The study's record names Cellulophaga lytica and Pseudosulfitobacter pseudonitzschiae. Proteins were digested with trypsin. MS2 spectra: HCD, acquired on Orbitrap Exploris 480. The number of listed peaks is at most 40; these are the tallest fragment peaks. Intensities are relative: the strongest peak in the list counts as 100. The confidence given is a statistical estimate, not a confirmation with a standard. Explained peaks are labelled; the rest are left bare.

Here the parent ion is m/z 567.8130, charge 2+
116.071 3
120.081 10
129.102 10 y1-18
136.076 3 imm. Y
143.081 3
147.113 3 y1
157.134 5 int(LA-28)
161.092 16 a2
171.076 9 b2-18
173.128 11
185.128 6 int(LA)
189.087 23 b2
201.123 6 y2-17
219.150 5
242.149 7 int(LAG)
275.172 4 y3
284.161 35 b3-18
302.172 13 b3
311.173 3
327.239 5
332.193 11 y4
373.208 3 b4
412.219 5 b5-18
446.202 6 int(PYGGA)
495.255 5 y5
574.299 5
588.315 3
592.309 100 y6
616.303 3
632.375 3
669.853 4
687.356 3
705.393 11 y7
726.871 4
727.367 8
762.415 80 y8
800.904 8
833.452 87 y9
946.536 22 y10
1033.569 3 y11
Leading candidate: TSLAGLPYGGAK [99%]
Mods: none
Error: +3.0 ppm
Matched intensity: 86%
Bonds covered: 10 of 11
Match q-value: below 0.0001
Protein match: Glutamate dehydrogenase (Celly_1161, F0RFP1)
Measured neutral mass: 1133.611 Da
Order taken from the database: G10-A11